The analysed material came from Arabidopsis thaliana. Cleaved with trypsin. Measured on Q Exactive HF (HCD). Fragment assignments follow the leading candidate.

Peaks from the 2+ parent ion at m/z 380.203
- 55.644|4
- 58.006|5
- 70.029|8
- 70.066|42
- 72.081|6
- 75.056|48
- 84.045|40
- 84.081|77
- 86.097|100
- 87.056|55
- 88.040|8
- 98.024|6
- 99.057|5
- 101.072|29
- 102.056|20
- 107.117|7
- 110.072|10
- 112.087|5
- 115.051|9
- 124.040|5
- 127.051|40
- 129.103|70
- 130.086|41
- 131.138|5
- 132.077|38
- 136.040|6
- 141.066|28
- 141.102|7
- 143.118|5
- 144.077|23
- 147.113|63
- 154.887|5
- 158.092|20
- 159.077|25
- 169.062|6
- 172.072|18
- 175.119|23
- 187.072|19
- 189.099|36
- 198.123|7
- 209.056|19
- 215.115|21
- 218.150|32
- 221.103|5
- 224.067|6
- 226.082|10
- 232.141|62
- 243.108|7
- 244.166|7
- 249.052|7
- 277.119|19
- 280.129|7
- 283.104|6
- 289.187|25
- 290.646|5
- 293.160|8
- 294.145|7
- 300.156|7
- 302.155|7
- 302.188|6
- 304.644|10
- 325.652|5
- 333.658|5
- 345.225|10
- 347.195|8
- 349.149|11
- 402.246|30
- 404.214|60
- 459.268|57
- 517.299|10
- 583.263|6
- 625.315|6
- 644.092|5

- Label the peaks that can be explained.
  - y1 +K, 147.113
- y2 +A, 218.150
- y3 +A, 289.187
- y4 +D, 404.214
- y5 +I, 517.299
- b2 +NQ, 243.108
- y1-H2O, 129.103
- y1-NH3, 130.086
- b2-NH3, 226.082
- a1, 87.056
- a2, 215.115
- int. IDA, 300.156
- Imm-Q-NH3, 84.045
- Imm-K-NH3, 84.081
- Imm-L/I, 86.097
- Imm-D, 88.040
- Imm-Q, 101.072

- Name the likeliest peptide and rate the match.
    NQIDAAK - 98%

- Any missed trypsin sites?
  No, none.

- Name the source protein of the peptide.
  Uncharacterized protein At5g02240 (At5g02240, Q94EG6), residues 115 to 121; number of other genes with the same peptide: 8.

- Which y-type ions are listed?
  y1, y2, y3, y4 and y5.